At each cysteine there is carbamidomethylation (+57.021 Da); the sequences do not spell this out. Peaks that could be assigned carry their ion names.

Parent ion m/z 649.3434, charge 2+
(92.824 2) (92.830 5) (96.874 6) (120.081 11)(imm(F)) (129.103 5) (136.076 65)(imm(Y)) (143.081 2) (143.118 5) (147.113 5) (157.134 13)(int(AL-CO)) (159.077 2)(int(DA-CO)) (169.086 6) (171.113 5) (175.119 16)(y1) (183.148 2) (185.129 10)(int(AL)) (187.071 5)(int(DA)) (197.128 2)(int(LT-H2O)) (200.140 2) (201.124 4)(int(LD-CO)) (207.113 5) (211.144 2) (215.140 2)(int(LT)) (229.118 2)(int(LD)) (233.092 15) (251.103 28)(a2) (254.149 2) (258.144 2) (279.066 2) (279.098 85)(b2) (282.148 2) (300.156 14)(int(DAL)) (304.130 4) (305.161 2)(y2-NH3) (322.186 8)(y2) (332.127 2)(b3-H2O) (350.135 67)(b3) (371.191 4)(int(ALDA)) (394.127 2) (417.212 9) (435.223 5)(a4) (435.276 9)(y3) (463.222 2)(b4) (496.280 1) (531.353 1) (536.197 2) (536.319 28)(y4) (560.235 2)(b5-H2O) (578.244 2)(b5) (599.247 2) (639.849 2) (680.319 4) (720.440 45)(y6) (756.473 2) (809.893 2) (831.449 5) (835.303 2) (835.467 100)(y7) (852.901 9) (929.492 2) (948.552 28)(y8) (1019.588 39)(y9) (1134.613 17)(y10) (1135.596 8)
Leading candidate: YDALDALTLFR (firm, 99%)
Modifications: none; Chemical formula: C60H92N14O18; Monoisotopic mass: 1296.6714 Da; Precursor mass error: +0.7 ppm; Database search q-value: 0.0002

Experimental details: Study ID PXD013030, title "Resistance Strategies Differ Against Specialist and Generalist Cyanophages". Sample details: organism: Synechococcus; treatment: cyanophage infection. Peptides were produced with trypsin as the protease. Data were collected with HCD fragmentation on Q Exactive.